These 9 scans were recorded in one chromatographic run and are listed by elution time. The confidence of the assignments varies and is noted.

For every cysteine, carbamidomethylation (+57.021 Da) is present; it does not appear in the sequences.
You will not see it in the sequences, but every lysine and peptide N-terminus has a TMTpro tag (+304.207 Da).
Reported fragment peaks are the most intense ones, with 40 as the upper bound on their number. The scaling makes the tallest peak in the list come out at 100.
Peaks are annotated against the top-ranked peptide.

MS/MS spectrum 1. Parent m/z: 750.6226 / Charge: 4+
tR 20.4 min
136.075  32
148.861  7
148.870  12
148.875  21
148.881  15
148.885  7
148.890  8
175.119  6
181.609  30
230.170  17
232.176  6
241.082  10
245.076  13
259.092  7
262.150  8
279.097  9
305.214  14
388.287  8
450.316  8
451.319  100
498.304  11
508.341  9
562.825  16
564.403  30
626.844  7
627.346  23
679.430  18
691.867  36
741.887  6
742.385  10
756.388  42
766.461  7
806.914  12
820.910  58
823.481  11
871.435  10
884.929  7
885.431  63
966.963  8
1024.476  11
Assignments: 451.319 y1+ +K; 564.403 y2+ +L; 679.430 y3+ +N[+0.9840]; 766.461 y4+ +S; 823.481 y5+ +G; 498.304 b3++ +KEE; 562.825 b4++ +E; 627.346 b5++ +E; 691.867 b6++ +E; 756.388 b7++ +E; 820.910 b8++ +E; 885.431 b9++ +E; 966.963 b10++ +Y; 1024.476 b11++ +D; 241.082 internal-EE-H2O; 245.076 internal-DE; 259.092 internal-EE; 279.097 internal-YD; 136.075 imm Y; 305.214 tag ion
Top hit: KEEEEEEEEYDEGSN[+0.9840]LK
Reliability: 99%

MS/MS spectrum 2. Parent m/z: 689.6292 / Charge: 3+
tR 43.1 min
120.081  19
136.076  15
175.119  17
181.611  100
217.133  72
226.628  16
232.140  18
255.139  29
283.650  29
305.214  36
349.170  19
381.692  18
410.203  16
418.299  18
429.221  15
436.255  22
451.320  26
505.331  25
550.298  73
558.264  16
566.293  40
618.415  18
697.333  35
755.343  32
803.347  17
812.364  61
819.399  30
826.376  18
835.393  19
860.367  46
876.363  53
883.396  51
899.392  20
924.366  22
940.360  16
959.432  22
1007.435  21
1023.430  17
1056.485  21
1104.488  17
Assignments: 175.119 y1+ +R; 232.140 y2+ +G; 940.360 y9+; 566.293 b3+ +M[+15.9949]GG; 697.333 b4+ +M; 826.376 b5+ +E; 883.396 b6+ +G; 819.399 b6-CH4SO+; 120.081 imm F; 305.214 tag ion
Top hit: M[+15.9949]GGMEGPFGGGM[+31.9898]ENMGR
Reliability: 15%
Runners-up: MGGM[+15.9949]EGPFGGGM[+31.9898]ENMGR (prob. 15%); M[+15.9949]GGMEGPFGGGMENM[+31.9898]GR (prob. 10%)
The fragments leave the site open.

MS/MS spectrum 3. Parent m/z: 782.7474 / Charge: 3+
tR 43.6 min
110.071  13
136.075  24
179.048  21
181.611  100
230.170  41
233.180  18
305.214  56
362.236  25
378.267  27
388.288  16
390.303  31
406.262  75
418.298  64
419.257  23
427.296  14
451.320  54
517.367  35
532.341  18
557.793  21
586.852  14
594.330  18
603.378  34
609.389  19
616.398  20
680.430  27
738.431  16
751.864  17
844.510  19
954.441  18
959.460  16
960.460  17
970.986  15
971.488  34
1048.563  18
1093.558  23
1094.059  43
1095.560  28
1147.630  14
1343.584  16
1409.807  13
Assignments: 451.320 y1+ +K; 557.793 y8++; 751.864 y11++ +LCD; 970.986 y15++; 406.262 b1+ +T; 616.398 b3+ +PL; 844.510 b5+ +ID; 378.267 a1+; 305.214 tag ion; 971.488 y15++ M+1
Top hit: TPLIDLCDGQADQAAK and a sodium ion in place of a proton (+21.982 Da), position not fixed by the fragments
Reliability: 35%

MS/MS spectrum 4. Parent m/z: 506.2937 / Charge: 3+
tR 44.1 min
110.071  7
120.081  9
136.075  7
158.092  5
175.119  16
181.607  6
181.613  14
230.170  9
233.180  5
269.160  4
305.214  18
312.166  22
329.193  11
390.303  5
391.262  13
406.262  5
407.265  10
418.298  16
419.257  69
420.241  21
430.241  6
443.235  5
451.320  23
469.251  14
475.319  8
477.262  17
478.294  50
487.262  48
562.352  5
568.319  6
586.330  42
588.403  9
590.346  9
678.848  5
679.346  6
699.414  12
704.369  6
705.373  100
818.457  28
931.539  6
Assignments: 175.119 y1+ +R; 329.193 y3+ +PG; 430.241 y4+ +T; 487.262 y5+ +G; 586.330 y6+ +V; 699.414 y7+ +L; 420.241 b1+ +N[+0.9840]; 477.262 b2+ +G; 590.346 b3+ +I; 705.373 b4+ +D; 818.457 b5+ +I; 931.539 b6+ +L; 158.092 y1-NH3+; 312.166 y3-NH3+; 469.251 y5-H2O+; 568.319 y6-H2O+; 562.352 a3+; 305.214 tag ion
Top hit: N[+0.9840]GIDILVGTPGR
Reliability: 98%

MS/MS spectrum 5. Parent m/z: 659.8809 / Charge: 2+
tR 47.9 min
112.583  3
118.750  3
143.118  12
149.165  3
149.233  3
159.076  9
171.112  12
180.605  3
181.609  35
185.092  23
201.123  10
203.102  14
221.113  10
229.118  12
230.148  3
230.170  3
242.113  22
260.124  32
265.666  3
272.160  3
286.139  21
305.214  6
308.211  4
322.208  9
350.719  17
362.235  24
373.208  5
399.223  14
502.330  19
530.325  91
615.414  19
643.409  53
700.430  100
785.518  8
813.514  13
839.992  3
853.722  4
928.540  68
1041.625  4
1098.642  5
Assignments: 221.113 y2+ +TT; 362.235 b1+ +G; 530.325 b3+ +PA; 643.409 b4+ +I; 700.430 b5+ +G; 813.514 b6+ +I; 928.540 b7+ +D; 1041.625 b8+ +L; 1098.642 b9+ +G; 203.102 y2-H2O+; 260.124 y3-H2O+; 373.208 y4-H2O+; 502.330 a3+; 615.414 a4+; 785.518 a6+; 143.118 internal-IG-CO; 159.076 internal-GT; 171.112 internal-IG; 201.123 internal-ID-CO; 229.118 internal-ID; 272.160 internal-LGT; 286.139 internal-GID; 399.223 internal-IGID; 305.214 tag ion
Top hit: GPAIGIDLGTT
Reliability: 99%

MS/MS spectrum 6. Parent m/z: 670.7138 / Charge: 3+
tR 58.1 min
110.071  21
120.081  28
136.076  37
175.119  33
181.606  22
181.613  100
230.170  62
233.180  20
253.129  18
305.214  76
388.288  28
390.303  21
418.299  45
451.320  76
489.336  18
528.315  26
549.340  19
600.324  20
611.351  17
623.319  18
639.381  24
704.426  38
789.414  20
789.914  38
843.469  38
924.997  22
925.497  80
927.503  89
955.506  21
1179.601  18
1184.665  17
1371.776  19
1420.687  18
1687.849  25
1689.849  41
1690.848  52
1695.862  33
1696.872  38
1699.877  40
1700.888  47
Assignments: no assignments
Top hit: no reliable match

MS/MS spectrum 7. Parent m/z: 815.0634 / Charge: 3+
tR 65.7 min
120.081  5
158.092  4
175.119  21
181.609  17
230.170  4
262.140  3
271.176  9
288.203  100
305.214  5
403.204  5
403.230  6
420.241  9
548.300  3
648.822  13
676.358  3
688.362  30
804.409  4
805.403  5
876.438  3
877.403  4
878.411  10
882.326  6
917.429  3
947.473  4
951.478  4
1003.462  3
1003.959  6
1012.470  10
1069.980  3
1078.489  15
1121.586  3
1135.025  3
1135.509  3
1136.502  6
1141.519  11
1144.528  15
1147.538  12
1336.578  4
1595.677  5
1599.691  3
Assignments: 175.119 y1+ +R; 288.203 y2+ +L; 403.230 y3+ +D; 688.362 y6+ +GVE; 917.429 y8+ +ND; 1147.538 y10+ +MV; 1012.470 y18++; 420.241 b1+ +D; 548.300 b2+ +Q; 676.358 b3+ +Q; 805.403 b4+ +E; 876.438 b5+ +A; 947.473 b6+ +A; 158.092 y1-NH3+; 271.176 y2-NH3+; 1003.462 y18-H2O++; 1003.959 y18-NH3++; 305.214 tag ion
Top hit: DQQEAALVDMVNDGVEDLR with a sodium ion in place of a proton (+21.982 Da) (unlocalised)
Reliability: 90%

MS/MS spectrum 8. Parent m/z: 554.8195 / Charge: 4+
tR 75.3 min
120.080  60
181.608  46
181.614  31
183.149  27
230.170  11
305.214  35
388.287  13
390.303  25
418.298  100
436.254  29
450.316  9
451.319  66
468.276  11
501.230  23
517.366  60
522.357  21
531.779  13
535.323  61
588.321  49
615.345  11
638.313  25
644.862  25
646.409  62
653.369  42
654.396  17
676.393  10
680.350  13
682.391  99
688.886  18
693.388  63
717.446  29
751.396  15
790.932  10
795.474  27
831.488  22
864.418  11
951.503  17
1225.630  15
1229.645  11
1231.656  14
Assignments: 451.319 y1+ +K; 522.357 y2+ +A; 531.779 y7++; 588.321 y8++ +L; 644.862 y9++ +L; 693.388 y10++ +P; 418.298 b1+ +I; 517.366 b2+ +V; 646.409 b3+ +E; 717.446 b4+ +A; 831.488 b5+ +N; 676.393 y4-NH3+; 390.303 a1+; 120.080 imm F; 305.214 tag ion
Top hit: IVEANPLLEAFGNAK, carrying a sodium ion in place of a proton (+21.982 Da) at an undetermined site
Reliability: 90%

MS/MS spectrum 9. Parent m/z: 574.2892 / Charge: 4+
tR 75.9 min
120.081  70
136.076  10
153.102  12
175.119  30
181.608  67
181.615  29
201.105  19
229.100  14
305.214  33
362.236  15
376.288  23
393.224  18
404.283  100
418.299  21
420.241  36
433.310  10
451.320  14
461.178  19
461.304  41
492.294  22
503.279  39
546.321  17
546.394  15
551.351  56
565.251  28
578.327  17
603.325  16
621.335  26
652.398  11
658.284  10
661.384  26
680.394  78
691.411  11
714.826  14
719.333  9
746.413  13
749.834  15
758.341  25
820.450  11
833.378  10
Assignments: 175.119 y1+ +R; 393.224 y3+ +AF; 492.294 y4+ +V; 621.335 y5+ +E; 565.251 y9++; 658.284 y11++ +AD; 714.826 y12++ +L; 758.341 y13++ +S; 404.283 b1+ +V; 551.351 b2+ +F; 680.394 b3+ +E; 603.325 y5-H2O+; 749.834 y13-NH3++; 376.288 a1+; 652.398 a3+; 120.081 imm F; 305.214 tag ion
Top hit: VFEVSLADLQNDEVAFR with a calcium ion in place of two protons (+37.947 Da); the site is not settled
Reliability: 90%

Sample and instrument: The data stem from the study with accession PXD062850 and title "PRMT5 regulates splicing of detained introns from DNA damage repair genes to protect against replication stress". Species sampled: Homo sapiens. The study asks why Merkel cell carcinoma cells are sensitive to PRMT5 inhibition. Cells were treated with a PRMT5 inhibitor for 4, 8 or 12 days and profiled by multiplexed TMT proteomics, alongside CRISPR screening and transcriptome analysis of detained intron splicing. Urea lysis, reduction and alkylation, chloroform-methanol precipitation, LysC/trypsin digestion, TMT labelling, basic pH reversed-phase fractionation (96 concatenated to 24, 12 analysed), LC-MS/MS on Orbitrap Eclipse. Digestion of the proteins employed trypsin. The peptide ions were fragmented by HCD; the mass spectrometer was Orbitrap Eclipse.